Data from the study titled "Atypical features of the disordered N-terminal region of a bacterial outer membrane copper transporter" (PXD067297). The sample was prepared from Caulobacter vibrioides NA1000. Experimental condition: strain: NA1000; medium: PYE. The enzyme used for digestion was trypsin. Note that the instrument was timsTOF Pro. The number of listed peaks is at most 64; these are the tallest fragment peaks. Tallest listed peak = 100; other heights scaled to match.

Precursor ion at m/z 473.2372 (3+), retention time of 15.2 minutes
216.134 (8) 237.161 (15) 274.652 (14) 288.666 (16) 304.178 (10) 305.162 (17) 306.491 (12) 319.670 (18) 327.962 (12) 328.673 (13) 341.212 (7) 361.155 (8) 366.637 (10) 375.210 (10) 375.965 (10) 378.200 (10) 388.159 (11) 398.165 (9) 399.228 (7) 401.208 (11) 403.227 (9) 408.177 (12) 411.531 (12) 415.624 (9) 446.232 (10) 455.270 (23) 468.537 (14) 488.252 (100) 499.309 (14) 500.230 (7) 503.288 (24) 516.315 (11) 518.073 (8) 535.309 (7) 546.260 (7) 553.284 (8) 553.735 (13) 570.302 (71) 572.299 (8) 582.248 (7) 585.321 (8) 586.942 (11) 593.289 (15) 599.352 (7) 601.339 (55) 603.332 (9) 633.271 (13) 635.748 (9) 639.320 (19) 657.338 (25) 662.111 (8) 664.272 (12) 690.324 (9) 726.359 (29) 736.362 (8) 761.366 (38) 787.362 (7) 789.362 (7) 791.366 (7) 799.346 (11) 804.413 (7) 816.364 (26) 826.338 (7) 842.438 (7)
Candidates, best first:
1) RAINDSC[Carbamidomethyl]LNAGAR (90%)
Mods: carbamidomethylation on C7
Formula: C55H96N22O20S
Theoretical neutral mass: 1416.6892 Da
Mass error: +0.4 ppm
Matched intensity: 36%
Backbone bonds with an ion: 5 of 12
Species: Caulobacter vibrioides
Order not fixed by the main ion series: R1-N4, N9-R13
Assignments: 361.155 internal SC[Carbamidomethyl]L, 455.270 b4, 488.252 y5, 570.302 b5, 601.339 y6, 639.320 b6-H2O, 657.338 b6, 761.366 y7, 799.346 b7-H2O